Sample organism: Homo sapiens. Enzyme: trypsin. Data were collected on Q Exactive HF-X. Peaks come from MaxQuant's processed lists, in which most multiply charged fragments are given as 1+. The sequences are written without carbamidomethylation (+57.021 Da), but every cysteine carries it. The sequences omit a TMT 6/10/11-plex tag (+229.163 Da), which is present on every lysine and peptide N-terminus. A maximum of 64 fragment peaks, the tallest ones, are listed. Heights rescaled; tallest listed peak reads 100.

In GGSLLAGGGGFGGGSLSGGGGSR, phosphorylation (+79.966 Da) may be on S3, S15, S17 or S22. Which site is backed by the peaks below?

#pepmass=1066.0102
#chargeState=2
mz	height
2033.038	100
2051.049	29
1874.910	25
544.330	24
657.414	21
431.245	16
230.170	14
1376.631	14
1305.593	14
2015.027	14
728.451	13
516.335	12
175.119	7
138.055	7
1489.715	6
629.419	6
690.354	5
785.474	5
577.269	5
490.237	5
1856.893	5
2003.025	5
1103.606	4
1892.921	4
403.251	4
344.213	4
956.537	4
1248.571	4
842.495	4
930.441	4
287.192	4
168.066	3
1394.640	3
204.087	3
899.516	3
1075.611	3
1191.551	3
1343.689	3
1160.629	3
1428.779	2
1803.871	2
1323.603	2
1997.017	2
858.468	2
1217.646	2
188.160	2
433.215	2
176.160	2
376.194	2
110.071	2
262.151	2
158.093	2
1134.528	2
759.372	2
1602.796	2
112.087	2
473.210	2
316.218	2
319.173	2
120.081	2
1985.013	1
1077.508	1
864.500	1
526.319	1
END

Modified at S15: GGSLLAGGGGFGGGS[Phospho]LSGGGGSR. ion(s): y7+ at 577.269 and y8+ at 690.354 | fits: S15 | does not fit: S17. Modification at S15 explains y6+ at 490.237, y7+ at 577.269 and y8+ at 690.354; modification at S22 does not. A modification at S15 accounts for b3+ at 431.245, b4+ at 544.330 and b5+ at 657.414, whereas one at S3 does not.

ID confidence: 0.99
Peak labels: y1+ = 175.119, y2+ = 262.151, y3+ = 319.173, y4+ = 376.194, y5+ = 433.215, y6+ = 490.237, y7+ = 577.269, y8+ = 690.354, b1+ = 287.192, b2+ = 344.213, b3+ = 431.245, b4+ = 544.330, b5+ = 657.414, b6+ = 728.451, b7+ = 785.474, b8+ = 842.495, b9+ = 899.516, b10+ = 956.537, b11+ = 1103.606, b12+ = 1160.629, b13+ = 1217.646, y1-NH3+ = 158.093, y6-NH3+ = 473.210, y9-H3PO4+ = 759.372, y12-H3PO4+ = 930.441, y13-H3PO4+ = 1077.508, y14-H3PO4+ = 1134.528, y15-H3PO4+ = 1191.551, y16-H3PO4+ = 1248.571, y17-H3PO4+ = 1305.593, y18-H3PO4+ = 1376.631, y19-H3PO4+ = 1489.715, y20-H3PO4+ = 1602.796, b4-H2O+ = 526.319, b15-H3PO4+ = 1343.689, a2+ = 316.218, a3+ = 403.251, a4+ = 516.335, a5+ = 629.419, a11+ = 1075.611, imm. R-NH3 = 112.087, imm. F = 120.081, cleaved tag = 230.170